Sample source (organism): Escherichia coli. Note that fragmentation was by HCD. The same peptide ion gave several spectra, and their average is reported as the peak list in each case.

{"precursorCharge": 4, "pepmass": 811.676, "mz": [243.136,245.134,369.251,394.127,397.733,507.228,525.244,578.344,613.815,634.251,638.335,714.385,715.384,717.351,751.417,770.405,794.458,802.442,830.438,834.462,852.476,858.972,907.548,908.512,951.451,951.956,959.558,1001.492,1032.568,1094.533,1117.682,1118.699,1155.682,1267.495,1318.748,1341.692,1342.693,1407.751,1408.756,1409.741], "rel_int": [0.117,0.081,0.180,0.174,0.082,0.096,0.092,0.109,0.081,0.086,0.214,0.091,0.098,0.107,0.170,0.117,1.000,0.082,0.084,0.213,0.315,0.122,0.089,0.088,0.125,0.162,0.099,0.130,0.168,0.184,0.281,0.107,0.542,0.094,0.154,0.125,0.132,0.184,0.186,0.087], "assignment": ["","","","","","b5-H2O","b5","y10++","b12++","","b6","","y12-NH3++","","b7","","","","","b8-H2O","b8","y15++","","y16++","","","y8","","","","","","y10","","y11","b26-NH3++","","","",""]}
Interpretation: NSHSVIITPGYGMAVAQAQYPVAEITEKLR
Est. probability: 90%
Formula: C144H231N39O44S | Intensity explained: 38% | Protein match: NAD(P) transhydrogenase subunit beta (pntB, P0AB67) | Position in protein: 305-334